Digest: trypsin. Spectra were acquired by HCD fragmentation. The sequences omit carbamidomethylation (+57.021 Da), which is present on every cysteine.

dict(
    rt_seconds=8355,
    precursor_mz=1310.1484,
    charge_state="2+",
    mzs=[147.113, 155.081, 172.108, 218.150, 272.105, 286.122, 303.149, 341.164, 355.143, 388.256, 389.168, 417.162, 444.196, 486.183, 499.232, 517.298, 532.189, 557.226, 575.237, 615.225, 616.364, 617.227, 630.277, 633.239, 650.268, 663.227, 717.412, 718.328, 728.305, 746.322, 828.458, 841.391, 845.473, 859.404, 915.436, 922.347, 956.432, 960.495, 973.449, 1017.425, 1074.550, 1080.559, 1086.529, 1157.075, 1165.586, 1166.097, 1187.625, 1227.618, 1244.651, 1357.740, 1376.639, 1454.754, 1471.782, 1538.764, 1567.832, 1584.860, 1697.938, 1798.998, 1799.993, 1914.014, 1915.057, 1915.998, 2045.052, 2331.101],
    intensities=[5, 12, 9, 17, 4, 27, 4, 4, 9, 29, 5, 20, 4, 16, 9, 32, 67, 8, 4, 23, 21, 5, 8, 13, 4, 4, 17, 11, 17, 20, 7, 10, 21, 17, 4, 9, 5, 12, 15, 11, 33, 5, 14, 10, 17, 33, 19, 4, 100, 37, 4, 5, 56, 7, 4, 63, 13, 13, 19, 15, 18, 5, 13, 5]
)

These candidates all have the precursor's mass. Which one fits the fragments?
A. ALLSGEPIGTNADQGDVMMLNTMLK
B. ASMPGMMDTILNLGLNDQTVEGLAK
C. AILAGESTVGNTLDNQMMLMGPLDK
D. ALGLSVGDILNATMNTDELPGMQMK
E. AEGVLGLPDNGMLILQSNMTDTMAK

The answer is ASMPGMMDTILNLGLNDQTVEGLAK, option B.

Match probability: 99%
Explained peaks: 1244.651 y12 | 532.189 int. PGMMD | 1584.860 y15 | 1471.782 y14 | 1357.740 y13 | 1074.550 y10 | 1166.097 y22++ isotope | 517.298 y5 | 388.256 y4 | 286.122 int. MPG | 845.473 y8 | 616.364 y6 | 417.162 int. MPGM | 1799.993 y17 isotope | 1187.625 y11 | 218.150 y2 | 1165.586 y22++ | 717.412 y7 | 1914.014 y18 | 1697.938 y16 | 633.239 int. PGMMDT | 2045.052 y19 | 1798.998 y17 | 155.081 int. PG | 960.495 y9 | 1017.425 b10-H2O | 1157.075 y22-NH3++ | 922.347 b9 | 557.226 b6-H2O | 828.458 y8-NH3 | 1454.754 y14-NH3 | 147.113 y1 | 444.196 b5 | 1567.832 y15-NH3 | 1227.618 y12-NH3 | 272.105 b3-H2O | 575.237 b6